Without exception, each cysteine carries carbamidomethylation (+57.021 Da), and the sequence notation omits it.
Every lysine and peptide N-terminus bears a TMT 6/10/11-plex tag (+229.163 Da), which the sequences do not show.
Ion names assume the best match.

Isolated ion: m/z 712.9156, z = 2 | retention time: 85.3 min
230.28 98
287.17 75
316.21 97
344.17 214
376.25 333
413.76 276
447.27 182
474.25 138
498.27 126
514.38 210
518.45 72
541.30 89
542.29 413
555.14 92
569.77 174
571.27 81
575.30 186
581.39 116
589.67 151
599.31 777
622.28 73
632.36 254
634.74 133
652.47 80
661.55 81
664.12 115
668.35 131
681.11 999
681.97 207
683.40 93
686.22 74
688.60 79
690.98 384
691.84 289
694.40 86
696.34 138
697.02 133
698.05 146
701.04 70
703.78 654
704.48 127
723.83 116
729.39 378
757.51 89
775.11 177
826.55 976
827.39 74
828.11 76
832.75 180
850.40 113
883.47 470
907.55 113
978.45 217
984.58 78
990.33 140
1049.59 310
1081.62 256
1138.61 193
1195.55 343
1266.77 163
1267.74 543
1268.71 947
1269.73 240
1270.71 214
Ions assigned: 826.55 (y7), 599.31 (b5), 703.78 (prec-18^2), 883.47 (y8), 542.29 (b4), 729.39 (y6), 376.25 (y1), 1049.59 (b11), 413.76 (y7^2), 1081.62 (y10), 632.36 (y5), 978.45 (b10), 344.17 (b2), 514.38 (a4), 1138.61 (y11), 575.30 (y4), 447.27 (y2), 569.77 (y11^2), 696.34 (b6), 668.35 (a6), 581.39 (b5-18), 907.55 (b9), 850.40 (b8), 316.21 (a2), 541.30 (y10^2), 571.27 (a5), 984.58 (y9), 287.17 (b1), 827.39 (y7 M+1), 518.45 (y3)
Potential peptides: {"GGPTGPPGGAAK": "99%"}
Modified residues: only the fixed ones; Monoisotopic mass: 1423.8189 Da; Backbone bonds with an ion: 11 of 11; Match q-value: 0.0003; From protein: Cell cycle control protein 50A (Tmem30a, Q6AY41); Location: 13-24; Neutral mass: 1423.817 Da; Cleavage: one end was not made by the enzyme; Order not fixed by the main ion series: none

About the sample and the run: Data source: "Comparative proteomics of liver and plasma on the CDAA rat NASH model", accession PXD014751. Species sampled: Rattus norvegicus. Sample details: strain: Han Wistar (RjHan:WI); time: 12 weeks on diet; diet: CDAA and CSAA animals mixed in one TMT plex. Proteins were subjected to digestion with trypsin. Acquisition details: instrument Orbitrap Fusion Lumos, fragmentation CID. Low-resolution MS/MS; allow 0.5 m/z on fragment masses.